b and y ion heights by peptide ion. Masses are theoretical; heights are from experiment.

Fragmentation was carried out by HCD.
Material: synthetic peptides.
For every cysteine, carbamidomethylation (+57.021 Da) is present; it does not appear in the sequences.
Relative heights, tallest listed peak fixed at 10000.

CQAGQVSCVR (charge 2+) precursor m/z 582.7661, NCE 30
(175.119, 1929) y1,
(274.187, 505) y2,
(289.096, 5732) b2,
(360.134, 2673) b3,
(417.155, 336) b4,
(521.250, 5073) y4,
(620.318, 4116) y5,
(748.377, 1573) y6,
(805.398, 8032) y7,
(876.436, 10000) y8

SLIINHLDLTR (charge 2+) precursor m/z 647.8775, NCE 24
(175.119, 929) y1,
(201.123, 4124) b2,
(276.167, 473) y2,
(314.207, 6763) b3,
(377.714, 515) y6++,
(389.251, 2529) y3,
(427.292, 1359) b4,
(434.735, 2080) y7++,
(491.277, 6357) y8++,
(504.278, 1831) y4,
(541.334, 514) b5,
(547.819, 10000) y9++,
(560.822, 50) b10++,
(604.362, 942) y10++,
(617.362, 2798) y5,
(678.393, 1255) b6,
(754.421, 3779) y6,
(791.477, 877) b7,
(868.464, 6748) y7,
(906.504, 1459) b8,
(981.548, 5088) y8,
(1019.588, 306) b9,
(1094.632, 1451) y9,
(1120.636, 267) b10

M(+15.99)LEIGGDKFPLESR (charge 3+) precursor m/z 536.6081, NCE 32
(175.119, 359) y1,
(252.642, 15) y4++,
(261.127, 2532) b2,
(262.151, 2317) y2,
(301.169, 3779) y5++,
(374.703, 688) y6++,
(390.169, 2351) b3,
(391.194, 1061) y3,
(430.713, 16) b8++,
(438.751, 353) y7++,
(503.253, 255) b4,
(504.278, 1293) y4,
(524.775, 344) y9++,
(552.773, 18) b10++,
(553.285, 2986) y10++,
(560.275, 64) b5,
(601.330, 10000) y5,
(609.828, 2247) y11++,
(617.296, 48) b6,
(674.349, 1777) y12++,
(730.891, 581) y13++,
(732.323, 153) b7,
(748.399, 1840) y6,
(860.418, 122) b8,
(876.494, 236) y7,
(991.521, 80) y8,
(1007.487, 75) b9,
(1048.542, 90) y9,
(1105.564, 444) y10,
(1218.648, 33) y11

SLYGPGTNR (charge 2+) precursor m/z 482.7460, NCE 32
(175.119, 545) y1,
(201.123, 2472) b2,
(272.646, 4717) y5++,
(289.162, 192) y2,
(301.156, 562) y6++,
(364.187, 292) b3,
(382.688, 491) y7++,
(390.210, 293) y3,
(421.208, 144) b4,
(447.231, 1075) y4,
(544.284, 5288) y5,
(601.305, 10000) y6,
(764.369, 9736) y7,
(877.453, 61) y8

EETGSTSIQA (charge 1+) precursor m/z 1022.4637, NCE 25
(218.114, 4380) y2,
(259.092, 1002) b2,
(331.198, 2406) y3,
(360.140, 671) b3,
(418.230, 1736) y4,
(504.194, 1985) b5,
(519.277, 3760) y5,
(605.241, 4653) b6,
(606.309, 1234) y6,
(663.331, 2397) y7,
(692.273, 6387) b7,
(764.378, 5229) y8,
(805.357, 10000) b8,
(933.416, 7632) b9

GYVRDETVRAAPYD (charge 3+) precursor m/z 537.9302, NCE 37
(134.045, 3982) y1,
(221.092, 322) b2,
(297.108, 223) y2,
(320.160, 165) b3,
(394.161, 263) y3,
(476.262, 210) b4,
(538.778, 2153) b9++,
(574.296, 2983) b10++,
(591.289, 337) b5,
(609.815, 10000) b11++,
(658.341, 1073) b12++,
(692.336, 209) y6,
(696.349, 209) y12++,
(720.331, 290) b6,
(739.873, 1019) b13++,
(821.379, 135) b7,
(920.447, 156) b8

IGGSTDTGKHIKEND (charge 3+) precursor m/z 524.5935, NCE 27
(134.045, 40) y1,
(171.113, 674) b2,
(228.134, 110) b3,
(248.088, 88) y2,
(315.166, 38) b4,
(377.130, 113) y3,
(378.188, 95) y6++,
(442.235, 12) y7++,
(470.746, 21) y8++,
(477.736, 17) b10++,
(505.225, 266) y4,
(521.270, 480) y9++,
(531.241, 55) b6,
(578.783, 147) y10++,
(598.325, 15) b12++,
(618.309, 135) y5,
(629.307, 388) y11++,
(662.846, 19) b13++,
(672.823, 481) y12++,
(701.334, 2668) y13++,
(719.868, 23) b14++,
(729.845, 10000) y14++,
(755.368, 283) y6,
(817.405, 24) b9,
(883.463, 22) y7,
(940.485, 82) y8,
(954.464, 138) b10,
(1041.532, 83) y9,
(1156.559, 33) y10